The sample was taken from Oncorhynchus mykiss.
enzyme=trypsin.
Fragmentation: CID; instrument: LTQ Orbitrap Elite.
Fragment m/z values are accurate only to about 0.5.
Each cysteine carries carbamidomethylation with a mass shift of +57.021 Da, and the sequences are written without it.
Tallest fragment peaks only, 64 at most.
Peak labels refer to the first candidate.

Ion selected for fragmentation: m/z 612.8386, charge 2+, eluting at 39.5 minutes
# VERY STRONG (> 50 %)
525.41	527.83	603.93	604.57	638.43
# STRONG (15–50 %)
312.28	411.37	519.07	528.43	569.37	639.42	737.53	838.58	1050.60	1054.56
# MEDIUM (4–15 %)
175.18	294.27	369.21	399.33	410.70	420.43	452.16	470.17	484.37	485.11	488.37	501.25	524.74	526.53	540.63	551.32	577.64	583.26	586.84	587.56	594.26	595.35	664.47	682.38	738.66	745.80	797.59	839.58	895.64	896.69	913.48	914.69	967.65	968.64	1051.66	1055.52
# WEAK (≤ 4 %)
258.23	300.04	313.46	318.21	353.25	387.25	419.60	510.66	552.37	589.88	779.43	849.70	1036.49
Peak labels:
ion	m/z
y1	175.18
y2	312.28
y3	411.37
y4	525.41
y5	638.43
y6	737.53
y7	838.58
y8	967.65
y8²⁺	484.37
y9	1054.56
y9²⁺	527.83
y10²⁺	577.64
b3	258.23
b4	387.25
b5	488.37
b9	913.48
b10	1050.60
y2-H2O	294.27
y9-H2O²⁺	519.07
b4-H2O	369.21
b6-H2O	569.37
b7-H2O	682.38
b9-H2O	895.64
precursor-H2O²⁺	603.93
y4 13C	526.53
y5 13C	639.42
y6 13C	738.66
y7 13C	839.58
y8 13C	968.64
b10 13C	1051.66
y9 13C	1055.52
Putative peptide: AVSETVLNVHR [99%]
Mods: none
Theoretical neutral mass: 1223.6622 Da
Error: +0.3 ppm
Cleavages seen: 10 of 10